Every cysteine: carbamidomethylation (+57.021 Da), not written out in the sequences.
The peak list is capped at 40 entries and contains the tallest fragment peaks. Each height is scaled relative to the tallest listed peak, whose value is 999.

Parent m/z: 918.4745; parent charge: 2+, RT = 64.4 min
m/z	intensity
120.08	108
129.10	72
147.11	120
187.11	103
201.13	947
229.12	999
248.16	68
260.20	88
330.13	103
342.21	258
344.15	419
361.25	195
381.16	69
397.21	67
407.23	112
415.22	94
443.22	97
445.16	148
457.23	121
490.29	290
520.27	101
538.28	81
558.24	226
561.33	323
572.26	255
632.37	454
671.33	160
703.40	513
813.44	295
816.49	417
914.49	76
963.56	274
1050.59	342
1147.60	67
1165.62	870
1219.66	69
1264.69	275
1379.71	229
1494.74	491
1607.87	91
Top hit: DIIDDVDSFLAAAETLK
Match probability: 99%
Lower-ranked matches: none found
Elemental formula: C81H130N18O30
Monoisotopic mass: 1834.9200 Da
Mass error: +7.9 ppm
Intensity explained: 86%
Bond coverage: 15 of 16
Protein: Phosphoribosyl pyrophosphate synthase-associated protein 2 (PRPSAP2, O60256)
Residues: 270-286
Observed mass: 1834.934 Da
Peaks accounted for:
120.08 → imm F
129.10 → y1-H2O
147.11 → y1
201.13 → a2
229.12 → b2
260.20 → y2
330.13 → int DDV
342.21 → b3
344.15 → int IDD
361.25 → y3
415.22 → int AETL
443.22 → int IDDV
445.16 → int DDVD
457.23 → b4
490.29 → y4
561.33 → y5
572.26 → b5
632.37 → y6
671.33 → b6
703.40 → y7
816.49 → y8
963.56 → y9
1050.59 → y10
1165.62 → y11
1264.69 → y12
1379.71 → y13
1494.74 → y14

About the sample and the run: Derived from Homo sapiens. Acquired with HCD fragmentation.